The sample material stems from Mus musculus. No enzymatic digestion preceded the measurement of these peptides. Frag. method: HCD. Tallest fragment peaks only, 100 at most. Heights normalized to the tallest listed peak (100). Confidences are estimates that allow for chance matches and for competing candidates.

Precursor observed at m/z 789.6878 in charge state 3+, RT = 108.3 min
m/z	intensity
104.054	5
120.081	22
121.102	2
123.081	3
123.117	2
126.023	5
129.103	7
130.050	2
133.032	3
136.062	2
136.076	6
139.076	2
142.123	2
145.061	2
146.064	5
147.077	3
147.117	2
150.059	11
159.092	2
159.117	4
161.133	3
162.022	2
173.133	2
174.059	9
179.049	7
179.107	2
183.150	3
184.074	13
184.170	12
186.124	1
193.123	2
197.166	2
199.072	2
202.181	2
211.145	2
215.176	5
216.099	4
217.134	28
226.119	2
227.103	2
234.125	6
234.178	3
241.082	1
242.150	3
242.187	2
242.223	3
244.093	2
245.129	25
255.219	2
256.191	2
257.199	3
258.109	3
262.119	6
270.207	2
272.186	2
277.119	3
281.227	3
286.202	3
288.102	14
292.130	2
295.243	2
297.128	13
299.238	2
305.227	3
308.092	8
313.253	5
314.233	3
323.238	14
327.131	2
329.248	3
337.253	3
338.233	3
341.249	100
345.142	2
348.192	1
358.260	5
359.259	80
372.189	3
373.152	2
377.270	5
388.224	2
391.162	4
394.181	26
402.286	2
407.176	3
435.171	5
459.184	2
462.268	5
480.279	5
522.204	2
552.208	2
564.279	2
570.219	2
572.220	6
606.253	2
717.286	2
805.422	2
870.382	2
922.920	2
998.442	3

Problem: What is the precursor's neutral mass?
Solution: With 1.00728 as the proton mass, (m/z − 1.00728) × 3 = 2366.042 Da.

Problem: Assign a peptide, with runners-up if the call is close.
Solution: [Acetyl]-MNFSGKYQLQSQENFEPFM (near certain, 99%)

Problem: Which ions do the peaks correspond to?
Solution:
| m/z | ion |
|---|---|
| 150.059 | y1 |
| 297.128 | y2 |
| 394.181 | y3 |
| 174.059 | b1 |
| 288.102 | b2 |
| 435.171 | b3 |
| 522.204 | b4 |
| 870.382 | b7 |
| 998.442 | b8 |
| 922.920 | b15^2 |
| 146.064 | a1 |
| 407.176 | a3 |
| 292.130 | int. FSG |
| 327.131 | int. SQE-18 |
| 345.142 | int. SQE |
| 373.152 | int. ENF-18 |
| 391.162 | int. ENF |
| 459.184 | int. SQEN |
| 104.054 | imm M |
| 120.081 | imm F |
| 136.076 | imm Y |

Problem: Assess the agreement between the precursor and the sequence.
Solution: The error is +2.9 ppm relative to the theoretical m/z of 789.6855.

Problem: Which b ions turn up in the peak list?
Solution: b1, b2, b3, b4, b7, b8 and b15.

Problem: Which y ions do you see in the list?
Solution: y1, y2 and y3.